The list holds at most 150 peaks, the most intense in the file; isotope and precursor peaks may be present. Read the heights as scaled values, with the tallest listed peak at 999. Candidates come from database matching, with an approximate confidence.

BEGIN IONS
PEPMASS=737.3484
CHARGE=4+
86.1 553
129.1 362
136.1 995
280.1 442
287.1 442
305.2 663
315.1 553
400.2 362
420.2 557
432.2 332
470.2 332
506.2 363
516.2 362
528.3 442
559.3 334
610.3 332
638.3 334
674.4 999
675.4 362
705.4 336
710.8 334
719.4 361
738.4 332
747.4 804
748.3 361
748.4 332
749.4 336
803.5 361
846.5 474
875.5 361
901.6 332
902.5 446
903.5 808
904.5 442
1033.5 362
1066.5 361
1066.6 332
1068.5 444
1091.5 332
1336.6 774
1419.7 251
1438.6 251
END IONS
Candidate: QESFFHWAFGVTEPGC(cam)YGVIDVDTGK
ID confidence: probable
Calculated mass: 2945.3330 Da; Intensity explained: 44%; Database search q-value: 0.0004; Protein: Xaa-Pro dipeptidase (PEPD, P12955); Neutral mass: 2945.364 Da; Residues whose order the peaks leave open: Q1-A8, F9-V11, E13-C16, I20-V22, T24-K26
Annotated peaks: 86.1 Imm-L/I, 129.1 y1-H2O, 136.1 Imm-Y, 305.2 y3, 420.2 y4, 719.4 b12²⁺, 747.4 y7, 748.3 y7 M+1, 846.5 y8, 903.5 y9, 904.5 y9 M+1, 1033.5 b8, 1066.5 y10, 1336.6 b11, 1419.7 b12-H2O

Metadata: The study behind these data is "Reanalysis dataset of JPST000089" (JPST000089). The biological source of the sample is Homo sapiens. Peptides were identified with three search engines combined by a search-engine-independent score at 1% false discovery rate. Runs appear to be repeated analyses of one cell line without experimental groups. Conditions of this sample: strain: TIG-120; material: dermal fibroblast cells. Proteolysis: trypsin. MS used: TripleTOF 5600. Low-resolution MS/MS; allow 0.5 m/z on fragment masses.